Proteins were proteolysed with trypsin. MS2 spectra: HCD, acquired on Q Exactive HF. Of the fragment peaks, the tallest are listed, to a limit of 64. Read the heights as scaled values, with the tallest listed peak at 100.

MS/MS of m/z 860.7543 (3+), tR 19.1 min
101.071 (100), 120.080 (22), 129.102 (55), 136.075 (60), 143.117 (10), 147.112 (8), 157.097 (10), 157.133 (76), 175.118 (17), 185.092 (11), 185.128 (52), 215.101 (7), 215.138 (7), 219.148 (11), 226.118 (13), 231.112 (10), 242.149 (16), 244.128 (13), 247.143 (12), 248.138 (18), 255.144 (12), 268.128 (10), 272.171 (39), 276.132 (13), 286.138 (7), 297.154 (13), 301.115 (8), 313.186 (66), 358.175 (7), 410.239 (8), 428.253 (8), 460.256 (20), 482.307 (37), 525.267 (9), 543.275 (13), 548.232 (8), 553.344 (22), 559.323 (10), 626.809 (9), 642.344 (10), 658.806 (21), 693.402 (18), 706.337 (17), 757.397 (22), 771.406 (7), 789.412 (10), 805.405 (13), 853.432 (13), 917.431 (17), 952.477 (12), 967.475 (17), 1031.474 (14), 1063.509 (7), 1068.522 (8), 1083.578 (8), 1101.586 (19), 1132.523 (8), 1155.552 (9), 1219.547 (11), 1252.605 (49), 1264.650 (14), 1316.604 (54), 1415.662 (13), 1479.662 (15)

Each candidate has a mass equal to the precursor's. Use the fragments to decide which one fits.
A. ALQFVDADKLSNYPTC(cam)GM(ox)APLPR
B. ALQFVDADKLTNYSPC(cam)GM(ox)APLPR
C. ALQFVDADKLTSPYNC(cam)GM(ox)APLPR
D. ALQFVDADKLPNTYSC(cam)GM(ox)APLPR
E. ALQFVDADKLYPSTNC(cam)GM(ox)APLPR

E, that is, ALQFVDADKLYPSTNC(cam)GM(ox)APLPR. The counts of b and y ions that match are 12 for A, 12 for B, 13 for C, 12 for D and 18 for E.

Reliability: 0.99
Peak annotations: 175.118 = y1 +R, 272.171 = y2 +P, 482.307 = y4 +PL, 553.344 = y5 +A, 757.397 = y7 +GM(ox), 917.431 = y8 +C(cam), 1031.474 = y9 +N, 1132.523 = y10 +T, 1219.547 = y11 +S, 1316.604 = y12 +P, 658.806 = y12++, 1479.662 = y13 +Y, 185.128 = b2 +AL, 313.186 = b3 +Q, 460.256 = b4 +F, 559.323 = b5 +V, 1101.586 = b10, 1264.650 = b11 +Y, 255.144 = y2-NH3, 693.402 = y7-CH4SO, 853.432 = y8-CH4SO, 967.475 = y9-CH4SO, 1068.522 = y10-CH4SO, 1155.552 = y11-CH4SO, 1252.605 = y12-CH4SO, 626.809 = y12-CH4SO++, 1415.662 = y13-CH4SO, 1083.578 = b10-H2O, 157.133 = a2, 157.097 = internal PS-CO, 185.092 = internal PS, 215.101 = internal VD, 219.148 = internal FV-CO, 242.149 = internal LQ, 244.128 = internal DK, 247.143 = internal FV, 248.138 = internal QF-CO, 276.132 = internal QF, 286.138 = internal VDA, 101.071 = immonium Q, 120.080 = immonium F, 136.075 = immonium Y